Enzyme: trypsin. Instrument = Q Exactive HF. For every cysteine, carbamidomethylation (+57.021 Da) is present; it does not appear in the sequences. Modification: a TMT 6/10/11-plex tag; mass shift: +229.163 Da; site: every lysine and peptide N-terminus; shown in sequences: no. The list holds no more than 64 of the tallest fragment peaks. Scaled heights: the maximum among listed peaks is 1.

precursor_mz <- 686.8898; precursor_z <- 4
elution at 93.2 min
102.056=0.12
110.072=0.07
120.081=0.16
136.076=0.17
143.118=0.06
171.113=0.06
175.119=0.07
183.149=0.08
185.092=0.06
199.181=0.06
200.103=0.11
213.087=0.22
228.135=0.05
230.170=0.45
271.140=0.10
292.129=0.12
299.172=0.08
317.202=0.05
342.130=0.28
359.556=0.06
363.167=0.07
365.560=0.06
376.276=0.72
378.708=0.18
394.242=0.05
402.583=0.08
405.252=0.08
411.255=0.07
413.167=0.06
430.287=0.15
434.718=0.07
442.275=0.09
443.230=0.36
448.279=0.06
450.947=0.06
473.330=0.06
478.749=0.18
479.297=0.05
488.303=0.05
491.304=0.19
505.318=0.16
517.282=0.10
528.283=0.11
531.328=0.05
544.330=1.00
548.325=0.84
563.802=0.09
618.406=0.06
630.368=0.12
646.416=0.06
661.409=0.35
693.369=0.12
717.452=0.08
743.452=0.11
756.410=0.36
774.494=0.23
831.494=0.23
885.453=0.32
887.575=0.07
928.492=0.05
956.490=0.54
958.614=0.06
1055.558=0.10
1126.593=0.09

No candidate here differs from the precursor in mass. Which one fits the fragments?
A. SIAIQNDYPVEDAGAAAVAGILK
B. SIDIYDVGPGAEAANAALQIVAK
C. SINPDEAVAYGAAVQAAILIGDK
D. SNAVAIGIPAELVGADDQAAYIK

SINPDEAVAYGAAVQAAILIGDK, listed as C. Ion types: b and y; matched: 3 for A, 3 for B, 15 for C and 2 for D.

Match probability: 0.99
Explained peaks: y1 = 376.276, y2 = 491.304, y3 = 548.325, y4 = 661.409, y5 = 774.494, y6 = 887.575, y7 = 958.614, b1 = 317.202, b2 = 430.287, b3 = 544.330, b5 = 756.410, b6 = 885.453, b7 = 956.490, b8 = 1055.558, b9 = 1126.593, a7 = 928.492, int. AV-CO = 143.118, int. AV = 171.113, int. PD-CO = 185.092, int. QA = 200.103, int. PD = 213.087, int. IN = 228.135, int. QAA = 271.140, int. AYG = 292.129, int. AVQ = 299.172, int. PDE = 342.130, int. AYGA = 363.167, int. PDEA = 413.167, imm. E = 102.056, imm. Y = 136.076, tag ion = 230.170